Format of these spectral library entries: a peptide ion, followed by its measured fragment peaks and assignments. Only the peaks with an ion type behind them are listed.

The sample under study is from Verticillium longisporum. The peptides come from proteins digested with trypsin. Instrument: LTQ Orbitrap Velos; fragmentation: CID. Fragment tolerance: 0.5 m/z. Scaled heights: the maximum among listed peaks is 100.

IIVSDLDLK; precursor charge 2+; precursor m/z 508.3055
199.17 12 a2
227.16 19 b2
326.21 3 b3
499.60 4 precursor-H2O^2+
603.26 3 y5
690.46 19 y6
756.53 4 b7
789.49 100 y7
790.49 9 y7 isotope
902.73 3 y8
Assignment confidence: 0.99